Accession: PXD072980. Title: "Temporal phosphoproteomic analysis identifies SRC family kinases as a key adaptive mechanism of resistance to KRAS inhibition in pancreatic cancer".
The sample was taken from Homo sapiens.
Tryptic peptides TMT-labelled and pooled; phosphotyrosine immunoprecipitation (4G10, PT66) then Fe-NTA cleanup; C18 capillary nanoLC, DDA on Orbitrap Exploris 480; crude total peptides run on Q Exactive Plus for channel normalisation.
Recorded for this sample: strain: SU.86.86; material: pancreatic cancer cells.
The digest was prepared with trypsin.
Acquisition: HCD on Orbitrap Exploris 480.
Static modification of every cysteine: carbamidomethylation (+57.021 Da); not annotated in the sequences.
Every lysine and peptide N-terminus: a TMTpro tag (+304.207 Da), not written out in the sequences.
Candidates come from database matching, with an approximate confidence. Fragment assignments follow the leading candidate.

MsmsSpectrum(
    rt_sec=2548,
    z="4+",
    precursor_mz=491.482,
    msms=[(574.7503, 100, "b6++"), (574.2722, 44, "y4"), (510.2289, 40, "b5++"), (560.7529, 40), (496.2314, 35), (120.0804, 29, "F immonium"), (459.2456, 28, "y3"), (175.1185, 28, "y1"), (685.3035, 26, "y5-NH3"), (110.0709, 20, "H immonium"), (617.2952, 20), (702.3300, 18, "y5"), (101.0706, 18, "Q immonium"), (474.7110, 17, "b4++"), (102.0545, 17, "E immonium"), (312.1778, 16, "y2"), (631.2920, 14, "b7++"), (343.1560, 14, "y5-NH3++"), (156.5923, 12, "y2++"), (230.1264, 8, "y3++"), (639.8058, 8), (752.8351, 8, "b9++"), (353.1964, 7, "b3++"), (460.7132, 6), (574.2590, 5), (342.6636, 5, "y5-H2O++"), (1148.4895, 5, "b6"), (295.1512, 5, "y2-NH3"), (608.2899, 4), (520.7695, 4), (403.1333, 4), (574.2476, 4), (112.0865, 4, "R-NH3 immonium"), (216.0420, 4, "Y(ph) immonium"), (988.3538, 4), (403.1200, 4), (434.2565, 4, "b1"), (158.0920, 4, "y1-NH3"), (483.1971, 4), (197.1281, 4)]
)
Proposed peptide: ERDY(+79.97)AEIQDFHR - 99%
Modified residues: phosphorylation on Y4 | Elemental formula: C76[13C]7H125N22[15N]2O29P | Calculated monoisotopic mass: 1961.8957 Da | Intensity explained: 77% | Cleavages seen: 10 of 11 | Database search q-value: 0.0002 | Protein match: Partitioning defective 3 homolog (PARD3, Q8TEW0) | Residues: 1077-1088 | Organism: Homo sapiens | Stretches of unproven order: R2-D3